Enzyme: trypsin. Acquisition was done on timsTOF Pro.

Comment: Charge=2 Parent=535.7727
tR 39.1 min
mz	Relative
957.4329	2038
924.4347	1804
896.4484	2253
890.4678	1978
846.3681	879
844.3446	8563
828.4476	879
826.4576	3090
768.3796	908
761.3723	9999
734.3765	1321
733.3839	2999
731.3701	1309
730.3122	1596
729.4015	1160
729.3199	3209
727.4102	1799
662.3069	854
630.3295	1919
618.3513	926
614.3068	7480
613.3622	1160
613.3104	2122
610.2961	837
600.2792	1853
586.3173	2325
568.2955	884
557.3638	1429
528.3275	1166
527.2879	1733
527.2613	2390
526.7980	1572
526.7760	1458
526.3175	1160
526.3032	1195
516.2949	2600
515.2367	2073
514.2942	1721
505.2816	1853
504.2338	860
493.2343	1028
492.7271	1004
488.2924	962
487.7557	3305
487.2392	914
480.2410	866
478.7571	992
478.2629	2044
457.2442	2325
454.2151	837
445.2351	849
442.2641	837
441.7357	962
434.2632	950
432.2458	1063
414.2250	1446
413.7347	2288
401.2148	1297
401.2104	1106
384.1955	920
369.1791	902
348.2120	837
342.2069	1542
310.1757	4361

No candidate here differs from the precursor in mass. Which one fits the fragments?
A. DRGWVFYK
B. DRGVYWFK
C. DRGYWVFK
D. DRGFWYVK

A

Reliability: very likely, 95%
Peak assignments: 310.1757 -> y2+ | 457.2442 -> y3+ | 478.2629 -> y7++ | 487.2392 -> a4+ | 515.2367 -> b4+ | 527.2613 -> p-NH3++ | 614.3068 -> b5+ | 761.3723 -> b6+ | 924.4347 -> b7+